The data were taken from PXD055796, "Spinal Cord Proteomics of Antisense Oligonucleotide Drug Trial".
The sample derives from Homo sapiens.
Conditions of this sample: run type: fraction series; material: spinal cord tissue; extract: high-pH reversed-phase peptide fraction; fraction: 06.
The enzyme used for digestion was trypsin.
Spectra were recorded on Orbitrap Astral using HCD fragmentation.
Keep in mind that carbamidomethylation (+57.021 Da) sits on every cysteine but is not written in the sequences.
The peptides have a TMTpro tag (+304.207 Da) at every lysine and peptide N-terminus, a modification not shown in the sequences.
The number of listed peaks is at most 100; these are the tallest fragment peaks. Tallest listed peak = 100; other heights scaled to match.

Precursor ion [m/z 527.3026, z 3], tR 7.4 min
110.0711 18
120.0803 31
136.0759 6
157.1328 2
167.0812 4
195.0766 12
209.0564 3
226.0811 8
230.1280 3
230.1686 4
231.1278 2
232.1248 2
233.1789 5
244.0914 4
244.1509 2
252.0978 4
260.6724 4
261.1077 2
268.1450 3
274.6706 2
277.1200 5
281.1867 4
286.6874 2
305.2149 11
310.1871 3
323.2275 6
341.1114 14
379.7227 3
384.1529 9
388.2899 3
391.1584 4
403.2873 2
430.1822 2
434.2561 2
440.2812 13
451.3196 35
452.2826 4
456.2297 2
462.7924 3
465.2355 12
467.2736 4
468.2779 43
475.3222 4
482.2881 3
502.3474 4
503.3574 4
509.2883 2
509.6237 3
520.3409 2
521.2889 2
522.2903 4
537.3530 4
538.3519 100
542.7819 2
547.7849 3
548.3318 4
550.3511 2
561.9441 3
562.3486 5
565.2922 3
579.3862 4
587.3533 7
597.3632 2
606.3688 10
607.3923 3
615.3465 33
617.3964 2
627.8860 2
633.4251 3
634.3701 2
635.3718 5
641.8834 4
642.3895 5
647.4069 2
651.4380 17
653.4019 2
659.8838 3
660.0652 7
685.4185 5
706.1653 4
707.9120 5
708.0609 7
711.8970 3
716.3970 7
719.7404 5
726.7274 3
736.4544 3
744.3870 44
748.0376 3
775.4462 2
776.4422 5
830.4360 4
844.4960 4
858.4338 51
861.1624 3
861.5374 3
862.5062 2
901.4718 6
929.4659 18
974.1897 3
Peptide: YFENALSK
Estimated probability: 99%
Explained intensity: 60%
Backbone bonds with an ion: 7 of 7
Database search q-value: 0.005
Source protein: Calcium/calmodulin-dependent protein kinase type II subunit delta (CAMK2D, Q13557)
Location: 398-405
Protein's organism: Homo sapiens
Measured neutral mass: 1578.886 Da
Residues whose order the peaks leave open: none
Fragment annotation:
538.3519 y_2
858.4338 b_4
744.3870 b_3
468.2779 b_1
451.3196 y_1
615.3465 b_2
120.0803 Imm-F
929.4659 b_5
651.4380 y_3
440.2812 a_1
305.2149 intact tag
226.0811 internal-EN-18
587.3533 a_2
716.3970 a_3
901.4718 a_5
136.0759 Imm-Y
277.1200 internal-FE
830.4360 a_4
391.1584 internal-FEN
244.0914 internal-EN
260.6724 y_2-18(2+)
633.4251 y_3-18
520.3409 y_2-18